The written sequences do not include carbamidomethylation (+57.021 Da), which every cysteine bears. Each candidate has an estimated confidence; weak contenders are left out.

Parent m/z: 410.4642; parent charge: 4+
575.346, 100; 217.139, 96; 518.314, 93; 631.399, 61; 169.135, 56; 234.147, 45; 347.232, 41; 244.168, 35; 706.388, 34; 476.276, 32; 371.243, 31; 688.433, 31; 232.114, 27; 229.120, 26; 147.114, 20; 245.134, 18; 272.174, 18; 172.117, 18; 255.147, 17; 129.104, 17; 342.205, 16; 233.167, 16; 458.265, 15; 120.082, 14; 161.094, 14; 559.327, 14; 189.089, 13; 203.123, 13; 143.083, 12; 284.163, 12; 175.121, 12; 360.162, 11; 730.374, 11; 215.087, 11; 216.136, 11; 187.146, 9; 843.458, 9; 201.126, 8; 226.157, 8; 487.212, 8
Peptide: ICVANTHLYWHPK, 90%
Elemental formula: C76H111N21O18S
Precursor error: +8.5 ppm
Cleavages seen: 4 of 12
Order not shown by the fragments: I1-H7, Y9-H11
Assigned peaks: [(147.114, "y1"), (244.168, "y2"), (730.374, "y5"), (843.458, "y6"), (129.104, "y1-H2O"), (226.157, "y2-H2O")]

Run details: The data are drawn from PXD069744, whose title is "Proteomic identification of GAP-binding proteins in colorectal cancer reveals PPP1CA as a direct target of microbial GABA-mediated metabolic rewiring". The sample is from Homo sapiens. Experimental condition: strain: RKO; material: cell lysate; health: colorectal cancer; treatment: vehicle (DMSO). Peptides were generated by digestion with trypsin. Precursors were fragmented using HCD; instrument: Orbitrap Fusion Lumos.